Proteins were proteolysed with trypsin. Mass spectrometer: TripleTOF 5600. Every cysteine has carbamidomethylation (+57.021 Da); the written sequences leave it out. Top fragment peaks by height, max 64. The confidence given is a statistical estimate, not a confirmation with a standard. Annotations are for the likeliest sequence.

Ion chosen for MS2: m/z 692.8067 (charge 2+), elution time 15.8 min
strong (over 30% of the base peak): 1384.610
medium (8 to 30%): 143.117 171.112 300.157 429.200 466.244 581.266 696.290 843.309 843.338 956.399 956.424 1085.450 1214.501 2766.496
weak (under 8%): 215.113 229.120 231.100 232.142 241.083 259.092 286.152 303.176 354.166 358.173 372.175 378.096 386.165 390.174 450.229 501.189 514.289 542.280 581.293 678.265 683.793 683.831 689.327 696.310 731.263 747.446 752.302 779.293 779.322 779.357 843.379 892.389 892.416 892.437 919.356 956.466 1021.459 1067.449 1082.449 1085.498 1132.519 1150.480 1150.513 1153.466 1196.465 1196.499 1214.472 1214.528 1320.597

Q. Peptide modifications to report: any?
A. Yes. The peptide carries the following: oxidation on M6.

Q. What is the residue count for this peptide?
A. Number of residues: 12.

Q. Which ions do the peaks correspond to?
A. 143.117 [a2] | 171.112 [b2] | 215.113 [y2-NH3] | 229.120 [internal VE] | 231.100 [internal EE-CO] | 232.142 [y2] | 241.083 [internal EE-H2O] | 259.092 [internal EE] | 286.152 [y3-NH3] | 300.157 [b3] | 303.176 [y3] | 354.166 [internal EEI-H2O] | 372.175 [internal EEI] | 378.096 [internal M(ox)DD] | 390.174 [internal EIM(ox)] | 429.200 [b4] | 466.244 [y4] | 514.289 [a5] | 542.280 [b5] | 581.266 [y5] | 678.265 [y6-H2O] | 683.793 [p-H2O++] | 689.327 [b6] | 696.290 [y6] | 779.322 [y7-CH4SO] | 843.338 [y7] | 892.416 [y8-CH4SO] | 919.356 [b8] | 956.424 [y8] | 1021.459 [y9-CH4SO] | 1067.449 [y9-H2O] | 1082.449 [b9] | 1085.450 [y9] | 1150.513 [y10-CH4SO] | 1153.466 [b10] | 1196.499 [y10-H2O] | 1214.501 [y10] | 1384.610 [p]

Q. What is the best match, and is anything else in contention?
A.
#1 AVEEIM(ox)DDYAGR (prob. 99%)

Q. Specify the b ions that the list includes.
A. b2, b3, b4, b5, b6, b8, b9 and b10.